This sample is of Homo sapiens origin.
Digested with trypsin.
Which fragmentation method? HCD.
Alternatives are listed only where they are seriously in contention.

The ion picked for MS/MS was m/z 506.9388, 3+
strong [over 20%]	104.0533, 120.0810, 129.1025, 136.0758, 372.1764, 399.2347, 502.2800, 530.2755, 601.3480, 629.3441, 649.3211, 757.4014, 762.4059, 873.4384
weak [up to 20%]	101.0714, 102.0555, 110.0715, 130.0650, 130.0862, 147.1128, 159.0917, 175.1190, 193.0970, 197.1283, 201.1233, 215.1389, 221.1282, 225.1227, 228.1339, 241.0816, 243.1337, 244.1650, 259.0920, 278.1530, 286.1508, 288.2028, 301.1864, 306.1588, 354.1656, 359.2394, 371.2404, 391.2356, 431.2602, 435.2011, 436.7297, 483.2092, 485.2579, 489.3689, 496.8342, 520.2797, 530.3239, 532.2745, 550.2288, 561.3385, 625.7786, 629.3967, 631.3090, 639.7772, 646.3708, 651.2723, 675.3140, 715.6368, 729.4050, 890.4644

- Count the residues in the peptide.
  Length: 12 residues.

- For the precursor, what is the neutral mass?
  Evaluating 3 × (m/z − 1.00728) gives 1517.795 Da.

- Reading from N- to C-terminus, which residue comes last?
  Lysine (K)

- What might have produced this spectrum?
  RELMVQLEELMK (confidence 99%)

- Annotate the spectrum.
  y1 (147.11), y2 (278.15), y3 (391.24), y4 (520.28), y5 (649.32), y6 (762.41), y7 (890.46), b2 (286.15), b3 (399.23), b4 (530.28), b5 (629.34), b6 (757.40), y1-H2O (129.10), y1-NH3 (130.09), y5-H2O (631.31), y7-NH3 (873.44), y7-H2O(2+) (436.73), a3 (371.24), a4 (502.28), a5 (601.35), a6 (729.41), internal EL-CO (215.14), internal EL-H2O (225.12), internal VQ (228.13), internal EE-H2O (241.08), internal EL (243.13), internal EE (259.09), internal LEE-H2O (354.17), internal LEE (372.18), internal LEEL (485.26), imm(Q) (101.07), imm(E) (102.06), imm(M) (104.05)

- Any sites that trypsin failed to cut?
  1, namely after R1.

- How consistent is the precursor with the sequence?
  A theoretical m/z of 506.9388 puts the error at 0.0 ppm.